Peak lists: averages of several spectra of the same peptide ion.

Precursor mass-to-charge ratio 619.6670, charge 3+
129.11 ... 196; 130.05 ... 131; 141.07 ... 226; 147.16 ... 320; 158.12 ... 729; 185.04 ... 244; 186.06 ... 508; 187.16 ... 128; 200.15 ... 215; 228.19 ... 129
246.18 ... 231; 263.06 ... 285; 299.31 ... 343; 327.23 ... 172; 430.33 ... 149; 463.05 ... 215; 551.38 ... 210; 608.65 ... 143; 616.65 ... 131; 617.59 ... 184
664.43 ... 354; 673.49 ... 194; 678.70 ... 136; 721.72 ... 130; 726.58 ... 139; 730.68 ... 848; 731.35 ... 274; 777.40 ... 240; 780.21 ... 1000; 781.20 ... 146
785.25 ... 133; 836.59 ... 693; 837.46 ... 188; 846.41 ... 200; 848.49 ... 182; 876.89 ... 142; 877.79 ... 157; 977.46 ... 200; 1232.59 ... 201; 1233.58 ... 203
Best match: NALVNLGNSKDWDALVK (prob. 0.99)
PTMs: none
Elemental formula: C82H133N23O26
Monoisotopic mass: 1855.9792 Da
Bond coverage: 10 of 16
Protein match: Putative membrane protein IgaA homolog (yrfF, P45800)
Protein positions: 509-525
Assignments: y1 = 147.16; y2 = 246.18; y4 = 430.33; y6 = 731.35; y7 = 846.41; y11 = 1232.59; y11^2+ = 616.65; y12^2+ = 673.49; y13^2+ = 730.68; y14^2+ = 780.21; y15^2+ = 836.59; b2 = 186.06; b3 = 299.31; y1-H2O = 129.11; y2-H2O = 228.19; a2 = 158.12; b7-H2O or y12-H2O^2+ = 664.43

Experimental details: Sample: Escherichia coli. Which fragmentation method? HCD. The fragment scans are low resolution (about ±0.5 m/z).